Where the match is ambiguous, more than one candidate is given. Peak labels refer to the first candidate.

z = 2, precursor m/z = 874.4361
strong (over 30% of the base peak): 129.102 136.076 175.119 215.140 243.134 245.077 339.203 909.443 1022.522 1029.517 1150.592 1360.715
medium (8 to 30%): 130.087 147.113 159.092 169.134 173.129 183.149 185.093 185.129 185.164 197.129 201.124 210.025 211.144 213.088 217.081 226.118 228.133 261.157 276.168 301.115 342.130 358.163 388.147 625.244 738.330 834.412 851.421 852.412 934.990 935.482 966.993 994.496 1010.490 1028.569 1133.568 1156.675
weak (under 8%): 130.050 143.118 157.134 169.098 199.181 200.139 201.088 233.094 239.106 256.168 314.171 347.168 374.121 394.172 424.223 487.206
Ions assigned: 175.119 -> y1 +R; 347.168 -> y3 +GD; 909.443 -> y9; 1022.522 -> y10 +I; 1150.592 -> y11 +Q; 1360.715 -> y13 +PI; 301.115 -> b3 +GDQ; 388.147 -> b4 +S; 834.412 -> y8-H2O; 1133.568 -> y11-NH3; 228.133 -> int IGG; 339.203 -> int PIQ
Possible sequences: {"GDQSPIQIGGFTSIGDR": "very strong"}
Molecular formula: C74H118N22O27
Theoretical neutral mass: 1746.8537 Da
Matched intensity: 34%
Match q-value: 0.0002
Source protein: Dynactin subunit 6 (PANT1444_LOCUS11543, A0A7S0EPL1)
Location: 102-118
Organism: Phaeocystis antarctica

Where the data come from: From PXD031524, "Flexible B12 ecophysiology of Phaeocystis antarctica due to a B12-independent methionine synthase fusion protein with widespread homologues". The sample originates from Phaeocystis antarctica. Digestion of the proteins employed trypsin. Spectra from Q Exactive.